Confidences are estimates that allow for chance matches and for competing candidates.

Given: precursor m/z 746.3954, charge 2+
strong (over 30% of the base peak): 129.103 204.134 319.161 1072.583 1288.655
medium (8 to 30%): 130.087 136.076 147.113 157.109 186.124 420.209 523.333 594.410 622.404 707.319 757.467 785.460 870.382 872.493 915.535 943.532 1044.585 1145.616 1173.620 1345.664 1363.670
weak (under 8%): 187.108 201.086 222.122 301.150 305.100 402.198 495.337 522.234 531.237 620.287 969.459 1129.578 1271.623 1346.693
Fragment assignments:
147.113  y(1)
204.134  y(2)
319.161  y(3)
420.209  y(4)
620.287  y(6)
707.319  y(7)
870.382  y(8)
969.459  y(9)
523.333  b(5)
622.404  b(6)
785.460  b(7)
872.493  b(8)
943.532  b(9)
1072.583  b(10)
1173.620  b(11)
1288.655  b(12)
1345.664  b(13)
129.103  y(1)-H2O
130.087  y(1)-NH3
186.124  y(2)-H2O
187.108  y(2)-NH3
301.150  y(3)-H2O
402.198  y(4)-H2O
531.237  y(5)-H2O
1271.623  b(12)-NH3
495.337  a(5)
594.410  a(6)
757.467  a(7)
915.535  a(9)
1044.585  a(10)
201.086  internal AE
136.076  imm. Y
Candidates:
1. RGPLVVYSAETDGK (high, 99%)
PTMs: none; Chemical formula: C65H106N18O22; Calculated mass: 1490.7729 Da; Mass error: +2.2 ppm; Backbone bonds with an ion: 9 of 13; Protein match: Large ribosomal subunit protein uL4 C-terminal domain-containing protein (SMACR_02606, A0A8S9A057); Residues: 205-218; Measured neutral mass: 1490.776 Da; Order taken from the database: R1-V5

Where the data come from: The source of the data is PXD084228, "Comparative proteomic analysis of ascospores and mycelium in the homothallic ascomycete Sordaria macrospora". The sample analysed here came from Sordaria macrospora. Sample details: genotype: wild type; medium: SWG medium. enzyme=trypsin. Mass spectrometer: Q Exactive HF. Fragmentation method: HCD.